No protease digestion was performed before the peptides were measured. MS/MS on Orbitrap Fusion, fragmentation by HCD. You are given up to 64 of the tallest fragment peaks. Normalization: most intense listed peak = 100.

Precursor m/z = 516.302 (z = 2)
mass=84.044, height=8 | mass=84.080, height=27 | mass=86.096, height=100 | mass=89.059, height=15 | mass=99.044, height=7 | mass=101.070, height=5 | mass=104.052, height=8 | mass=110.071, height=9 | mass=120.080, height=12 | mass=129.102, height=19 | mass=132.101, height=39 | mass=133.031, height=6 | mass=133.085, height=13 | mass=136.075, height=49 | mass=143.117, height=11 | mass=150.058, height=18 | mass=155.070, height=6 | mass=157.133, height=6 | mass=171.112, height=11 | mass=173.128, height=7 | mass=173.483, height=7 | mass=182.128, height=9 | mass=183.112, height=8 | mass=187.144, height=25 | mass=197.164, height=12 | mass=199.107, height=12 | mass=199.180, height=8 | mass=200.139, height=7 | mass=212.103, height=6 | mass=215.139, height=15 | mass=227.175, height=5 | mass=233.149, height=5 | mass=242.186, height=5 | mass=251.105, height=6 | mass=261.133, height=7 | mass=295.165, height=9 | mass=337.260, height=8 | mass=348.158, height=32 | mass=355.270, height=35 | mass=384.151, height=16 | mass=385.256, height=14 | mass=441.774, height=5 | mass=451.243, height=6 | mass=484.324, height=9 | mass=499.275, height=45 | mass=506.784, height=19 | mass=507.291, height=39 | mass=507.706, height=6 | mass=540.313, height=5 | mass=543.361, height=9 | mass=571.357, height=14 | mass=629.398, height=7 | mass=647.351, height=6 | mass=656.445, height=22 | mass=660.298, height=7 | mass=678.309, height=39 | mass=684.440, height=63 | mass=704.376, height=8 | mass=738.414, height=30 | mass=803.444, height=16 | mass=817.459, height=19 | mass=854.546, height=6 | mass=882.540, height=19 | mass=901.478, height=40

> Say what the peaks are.
y1 (150.058), y2 (251.105), y3 (348.158), y6 (704.376), y7 (817.459), b2 (215.139), b4 (484.324), b5 (571.357), b6 (684.440), b8 (882.540), b8++ (441.774), a2 (187.144), a5 (543.361), a6 (656.445), a8 (854.546), parent-H2O++ (507.291), L/I immonium (86.096), M immonium (104.052)

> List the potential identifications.
TLIRSIPTM
Match probability: 0.99
Probably co-isolated: KLLPNGDYL, 2+, precursor 516.79. Ions: y1 (132.101), b2 (242.186), y2 (295.165), b3 (355.270), y6 (678.309), b7 (738.414), b8 (901.478)